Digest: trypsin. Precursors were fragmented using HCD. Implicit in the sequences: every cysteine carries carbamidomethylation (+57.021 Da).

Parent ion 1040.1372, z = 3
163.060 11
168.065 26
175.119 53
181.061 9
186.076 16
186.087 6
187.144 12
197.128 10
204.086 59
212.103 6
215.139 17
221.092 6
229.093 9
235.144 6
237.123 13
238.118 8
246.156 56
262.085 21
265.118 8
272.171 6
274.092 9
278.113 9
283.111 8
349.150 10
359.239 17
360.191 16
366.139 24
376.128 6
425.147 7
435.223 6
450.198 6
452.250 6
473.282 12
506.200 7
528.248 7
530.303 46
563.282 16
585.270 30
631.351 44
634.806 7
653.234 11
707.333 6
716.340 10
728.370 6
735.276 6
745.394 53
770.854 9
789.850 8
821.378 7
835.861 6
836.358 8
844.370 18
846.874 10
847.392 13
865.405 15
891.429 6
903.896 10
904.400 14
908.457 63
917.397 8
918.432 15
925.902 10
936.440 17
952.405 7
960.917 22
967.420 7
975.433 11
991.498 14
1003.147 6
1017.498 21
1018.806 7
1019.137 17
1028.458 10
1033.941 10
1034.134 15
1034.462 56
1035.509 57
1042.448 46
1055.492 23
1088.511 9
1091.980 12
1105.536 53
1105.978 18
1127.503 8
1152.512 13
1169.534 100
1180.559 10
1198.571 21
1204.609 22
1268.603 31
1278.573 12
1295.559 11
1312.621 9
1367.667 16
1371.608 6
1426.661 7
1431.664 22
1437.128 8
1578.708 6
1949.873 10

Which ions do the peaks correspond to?
175.119 [y1 +R], 246.156 [y2 +A], 359.239 [y3 +I], 473.282 [y4 +N], 530.303 [y5 +G], 631.351 [y6 +T], 745.394 [y7 +N], 908.457 [y8 +Y], 1055.492 [y9 +M[+15.9949]], 528.248 [y9^2], 1169.534 [y10 +N], 585.270 [y10^2], 1268.603 [y11 +V], 634.806 [y11^2], 1431.664 [y12 +Y], 716.340 [y12^2], 1578.708 [y13 +M[+15.9949]], 789.850 [y13^2], 846.874 [y14^2 +N], 903.896 [y15^2 +N], 960.917 [y16^2 +N], 1042.448 [y17^2 +Y], 1091.980 [y18^2 +V], 1127.503 [y19^2 +A], 1278.573 [y23^2], 215.139 [b2 +IT], 435.223 [b4 +YG], 563.282 [b5 +Q], 707.333 [b7 +GS], 865.405 [b9 +GT], 936.440 [b10 +A], 1035.509 [b11 +V], 1198.571 [b12 +Y], 1312.621 [b13 +N], 1426.661 [b14 +N], 1949.873 [b18], 728.370 [y7-17], 891.429 [y8-17], 991.498 [y9-64], 1105.536 [y10-64], 1152.512 [y10-17], 1204.609 [y11-64], 1367.667 [y12-64], 952.405 [y16-17^2], 1033.941 [y17-17^2], 197.128 [b2-18], 360.191 [b3-18], 847.392 [b9-18], 918.432 [b10-18], 1017.498 [b11-18], 1180.559 [b12-18], 187.144 [a2], 1018.806 [precursor-64^3], 1034.134 [precursor-18^3], 1034.462 [precursor-17^3], 186.087 [int(GQ)], 221.092 [int(YG)], 229.093 [int(NN)], 237.123 [int(TY-28)], 262.085 [int(NM[+15.9949])], 265.118 [int(TY)], 278.113 [int(YN)], 349.150 [int(YGQ)], 376.128 [int(NNM[+15.9949])], 425.147 [int(NM[+15.9949]Y)], 450.198 [int(TYGQ)], 506.200 [int(YNNN)], 904.400 [y15^2 M+1], 1019.137 [precursor-64^3 M+1]

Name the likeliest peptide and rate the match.
ITYGQGSGTAVYNNNM[+15.9949]YVNM[+15.9949]YNTGNIAR
Estimated probability: 99%

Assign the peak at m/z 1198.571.
At m/z 1198.571: b12, corresponding to the first 12 residues (ITYGQGSGTAVY), charge 1+.

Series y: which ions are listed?
y1, y2, y3, y4, y5, y6, y7, y8, y9, y10, y11, y12, y13, y14, y15, y16, y17, y18, y19 and y23.